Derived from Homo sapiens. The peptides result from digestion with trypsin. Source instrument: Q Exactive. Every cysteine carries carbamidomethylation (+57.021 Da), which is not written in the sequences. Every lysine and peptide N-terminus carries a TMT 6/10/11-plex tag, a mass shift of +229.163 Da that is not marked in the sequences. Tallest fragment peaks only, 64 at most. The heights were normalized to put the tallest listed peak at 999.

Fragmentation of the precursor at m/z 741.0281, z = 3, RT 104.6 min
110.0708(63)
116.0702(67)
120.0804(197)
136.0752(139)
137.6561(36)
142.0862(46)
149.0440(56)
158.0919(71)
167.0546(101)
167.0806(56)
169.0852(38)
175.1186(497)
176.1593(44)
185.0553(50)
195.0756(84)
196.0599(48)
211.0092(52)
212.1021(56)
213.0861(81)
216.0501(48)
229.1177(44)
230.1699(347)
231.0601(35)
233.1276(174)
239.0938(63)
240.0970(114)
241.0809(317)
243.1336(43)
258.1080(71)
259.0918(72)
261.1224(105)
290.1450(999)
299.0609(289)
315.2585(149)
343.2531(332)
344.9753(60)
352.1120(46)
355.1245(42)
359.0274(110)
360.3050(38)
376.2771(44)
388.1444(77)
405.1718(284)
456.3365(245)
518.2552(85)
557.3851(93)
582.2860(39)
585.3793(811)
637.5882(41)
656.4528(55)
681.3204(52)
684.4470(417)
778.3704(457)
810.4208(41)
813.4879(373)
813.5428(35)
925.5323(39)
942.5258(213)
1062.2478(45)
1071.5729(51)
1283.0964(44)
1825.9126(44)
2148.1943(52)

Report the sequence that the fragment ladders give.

Precursor at m/z 741.0281 and 3+, hence neutral mass 2220.062 Da.

Stepping through the y ions from the C-terminus, beginning from water plus a proton (19.018):
y1 175.1186: +156.1008 = R
y2 290.1450: +115.0264 = D
y3 405.1718: +115.0268 = maybe D
y4 518.2552: +113.0834 = L/I
y5 681.3204: +163.0652 = Y
y6 778.3704: +97.0500 = P
MH+ minus the last y ion: 1442.70 = an unassigned stretch

From a start of one proton (1.007), the b ions read from the N-terminal end:
b1 343.2531: +342.2458 = L/I with the terminal +229.16
b2 456.3365: +113.0834 = L/I
b3 585.3793: +129.0428 = E
b4 684.4470: +99.0677 = V
b5 813.4879: +129.0409 = E
b6 942.5258: +129.0379 = E
b7 1071.5729: +129.0471 = E

Given the precursor mass, the b ion at 1071.5729 and the y ion at 778.3704 break bonds that are 372.13 apart: an unassigned stretch

Sequence with mass gaps: LLEVEEE[372.13 Da]PYL[115.0268 Da]DR. Each L may be isoleucine.

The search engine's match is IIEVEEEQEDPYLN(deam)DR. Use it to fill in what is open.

372.13 = QED (calculated 372.128)
115.0268 = N(deam) (calculated 115.027)
Total: 2220.064 Da calculated, 2220.062 Da from the precursor.

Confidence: secure
Fragment matches:
- y2, 290.1450
- b3, 585.3793
- y1, 175.1186
- y6, 778.3704
- b4, 684.4470
- b5, 813.4879
- whole tag, 230.1699
- b1, 343.2531
- int. EE-18, 241.0809
- y3, 405.1718
- b2, 456.3365
- b6, 942.5258
- int. PY-28, 233.1276
- a1, 315.2585
- immonium Y, 136.0752
- int. EQ-18, 240.0970
- int. PY, 261.1224
- a3, 557.3851
- y4, 518.2552
- int. DP, 213.0861
- y3-17, 388.1444
- int. EE, 259.0918
- y1-17, 158.0919
- int. EQ, 258.1080
- a4, 656.4528
- y5, 681.3204
- b7, 1071.5729
- int. EV, 229.1177
- int. IE, 243.1336
- int. N(deam)D, 231.0601